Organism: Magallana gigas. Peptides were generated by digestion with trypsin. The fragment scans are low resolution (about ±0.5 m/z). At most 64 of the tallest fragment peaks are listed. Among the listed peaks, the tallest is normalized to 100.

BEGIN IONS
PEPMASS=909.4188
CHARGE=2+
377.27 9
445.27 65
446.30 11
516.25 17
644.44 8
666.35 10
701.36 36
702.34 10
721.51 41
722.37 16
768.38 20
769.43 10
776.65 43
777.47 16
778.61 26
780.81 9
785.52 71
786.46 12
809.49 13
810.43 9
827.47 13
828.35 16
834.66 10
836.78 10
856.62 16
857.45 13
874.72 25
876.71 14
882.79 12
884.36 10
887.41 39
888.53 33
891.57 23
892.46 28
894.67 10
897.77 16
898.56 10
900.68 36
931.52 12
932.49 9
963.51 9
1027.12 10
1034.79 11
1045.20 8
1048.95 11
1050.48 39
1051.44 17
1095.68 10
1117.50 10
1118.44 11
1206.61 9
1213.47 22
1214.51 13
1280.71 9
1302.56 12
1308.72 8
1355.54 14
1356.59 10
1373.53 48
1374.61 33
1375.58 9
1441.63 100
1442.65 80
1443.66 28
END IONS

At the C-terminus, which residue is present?
K, that is, lysine.

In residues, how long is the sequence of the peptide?
The peptide has 17 residues.

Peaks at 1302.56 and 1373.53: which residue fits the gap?
Peak-to-peak difference 70.97; matches alanine (A), residue mass 71.04.

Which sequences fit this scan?
1. TFQPMYYWGGAAPGSGK	99%

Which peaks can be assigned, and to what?
mz,ion
377.27,b3
445.27,y5
446.30,y5 isotope
516.25,y6
644.44,y8
701.36,y9
702.34,y9 isotope
721.51,y14(2+)
768.38,b6
769.43,b6 isotope
785.52,y15(2+)
887.41,y10
900.68,precursor-H2O(2+)
931.52,b7
1050.48,y11
1051.44,y11 isotope
1117.50,b8
1213.47,y12 or b10-H2O
1302.56,b11
1355.54,b12-H2O
1373.53,b12
1374.61,b12 isotope
1441.63,y14
1442.65,y14 isotope

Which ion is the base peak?
m/z: 1441.63 | Ion: y14 | Description: the last 14 residues (PMYYWGGAAPGSGK), charge 1+